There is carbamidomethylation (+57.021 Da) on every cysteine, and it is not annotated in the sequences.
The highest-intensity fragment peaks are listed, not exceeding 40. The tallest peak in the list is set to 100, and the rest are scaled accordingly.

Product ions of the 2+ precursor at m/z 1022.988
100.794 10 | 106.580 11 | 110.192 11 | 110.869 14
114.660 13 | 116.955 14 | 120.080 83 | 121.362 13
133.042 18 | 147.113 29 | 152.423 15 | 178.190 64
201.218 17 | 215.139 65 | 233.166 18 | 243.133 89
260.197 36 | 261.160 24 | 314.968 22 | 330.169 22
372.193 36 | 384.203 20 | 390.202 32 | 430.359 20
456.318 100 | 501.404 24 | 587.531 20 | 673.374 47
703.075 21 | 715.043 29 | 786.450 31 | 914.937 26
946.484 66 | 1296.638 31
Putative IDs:
* ELFLSCYWCLGCPVLK, 0.99
Mods: only the fixed ones
Intensity explained: 62%
Backbone bonds with an ion: 8 of 15
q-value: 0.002
Neutral mass: 2043.961 Da
Order not shown by the fragments: E1-L2, L4-W8, G11-C12, P13-V14
Ions assigned: {"147.113": "y1", "260.197": "y2", "456.318": "y4", "673.374": "y6", "786.450": "y7", "946.484": "y8", "243.133": "b2", "390.202": "b3", "372.193": "b3-H2O", "215.139": "a2", "233.166": "internal LF-CO", "261.160": "internal LF", "120.080": "immonium F", "133.042": "immonium C(cam)"}

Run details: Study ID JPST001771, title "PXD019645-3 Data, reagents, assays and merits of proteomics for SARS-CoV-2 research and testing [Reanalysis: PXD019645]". The protein sample was treated with trypsin for digestion. Measured on Orbitrap Fusion Lumos.